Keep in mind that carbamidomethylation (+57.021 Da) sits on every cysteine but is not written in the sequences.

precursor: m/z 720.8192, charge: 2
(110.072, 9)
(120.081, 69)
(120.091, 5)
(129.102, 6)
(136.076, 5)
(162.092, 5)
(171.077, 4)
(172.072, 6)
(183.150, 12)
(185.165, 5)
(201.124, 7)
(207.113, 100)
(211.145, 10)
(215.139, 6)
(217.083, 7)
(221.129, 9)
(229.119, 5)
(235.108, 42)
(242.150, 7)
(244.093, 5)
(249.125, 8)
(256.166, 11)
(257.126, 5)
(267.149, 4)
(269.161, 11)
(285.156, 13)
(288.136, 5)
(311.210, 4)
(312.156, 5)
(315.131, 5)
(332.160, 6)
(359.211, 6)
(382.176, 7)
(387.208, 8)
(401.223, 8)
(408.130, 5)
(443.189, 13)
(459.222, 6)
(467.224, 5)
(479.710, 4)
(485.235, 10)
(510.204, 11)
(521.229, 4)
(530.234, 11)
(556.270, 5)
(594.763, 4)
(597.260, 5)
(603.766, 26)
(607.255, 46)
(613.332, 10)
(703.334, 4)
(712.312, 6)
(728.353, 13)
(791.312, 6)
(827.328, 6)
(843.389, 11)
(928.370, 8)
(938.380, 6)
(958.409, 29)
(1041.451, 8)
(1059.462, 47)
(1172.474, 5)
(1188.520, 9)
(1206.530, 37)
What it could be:
  SFFTDDDKTDHL [99%]
Theoretical neutral mass: 1439.6205 Da; Precursor mass error: +2.3 ppm; Intensity explained: 63%; Taxon: Danio rerio; Observed mass: 1439.624 Da; Termini: one end was not made by the enzyme; Order not fixed by the main ion series: S1-F2, T9-D10, H11-L12
Peaks accounted for: 269.161 y2, 485.235 y4, 613.332 y5, 728.353 y6, 843.389 y7, 958.409 y8, 479.710 y8++, 1059.462 y9, 530.234 y9++, 1206.530 y10, 603.766 y10++, 235.108 b2, 382.176 b3, 1172.474 b10, 467.224 y4-H2O, 1041.451 y9-H2O, 521.229 y9-H2O++, 1188.520 y10-H2O, 594.763 y10-H2O++, 207.113 a2, 712.312 p-NH3++, 217.083 int(TD), 221.129 int(FT-CO), 249.125 int(FT), 110.072 imm H, 120.081 imm F

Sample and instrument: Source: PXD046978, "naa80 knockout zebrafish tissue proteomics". Sample from Danio rerio. Cleavage enzyme: trypsin. For these measurements the instrument was Orbitrap Exploris 480 and fragmentation was done by HCD.